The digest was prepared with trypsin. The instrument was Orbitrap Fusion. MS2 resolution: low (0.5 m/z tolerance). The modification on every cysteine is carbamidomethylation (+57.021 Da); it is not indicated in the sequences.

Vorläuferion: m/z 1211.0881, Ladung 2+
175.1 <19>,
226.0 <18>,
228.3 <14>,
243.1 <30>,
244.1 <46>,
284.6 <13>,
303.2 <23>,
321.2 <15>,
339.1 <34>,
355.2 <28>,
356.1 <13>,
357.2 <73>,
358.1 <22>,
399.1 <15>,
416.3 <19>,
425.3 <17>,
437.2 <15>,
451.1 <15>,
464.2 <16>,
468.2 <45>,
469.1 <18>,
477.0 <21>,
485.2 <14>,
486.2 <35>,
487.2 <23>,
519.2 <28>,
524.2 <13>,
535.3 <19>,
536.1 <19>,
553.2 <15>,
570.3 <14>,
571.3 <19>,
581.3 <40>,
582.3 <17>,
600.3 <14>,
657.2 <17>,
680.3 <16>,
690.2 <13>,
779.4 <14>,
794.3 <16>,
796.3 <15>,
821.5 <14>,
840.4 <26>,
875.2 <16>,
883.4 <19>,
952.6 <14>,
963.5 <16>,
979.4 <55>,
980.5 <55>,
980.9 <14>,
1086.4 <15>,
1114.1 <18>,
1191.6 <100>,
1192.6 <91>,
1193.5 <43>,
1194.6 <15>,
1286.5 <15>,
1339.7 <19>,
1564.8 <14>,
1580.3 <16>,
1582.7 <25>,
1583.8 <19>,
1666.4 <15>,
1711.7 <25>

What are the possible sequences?
ELNELIQNEFPDNANYTIQR
Chance of being right: 99%
Runners-up: none in contention

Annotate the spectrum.
175.1 -> y1, 303.2 -> y2, 416.3 -> y3, 680.3 -> y5, 794.3 -> y6, 979.4 -> y8, 1191.6 -> y10, 243.1 -> b2, 357.2 -> b3, 486.2 -> b4, 840.4 -> b7, 399.1 -> y3-NH3, 1564.8 -> y13-NH3, 339.1 -> b3-H2O, 468.2 -> b4-H2O, 581.3 -> b5-H2O, 571.3 -> a5, 358.1 -> b3 M+1, 1192.6 -> y10 M+1

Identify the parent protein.
DNA topoisomerase (ATP-hydrolyzing) (Tery_3961, Q10XN8), residues 804 to 823.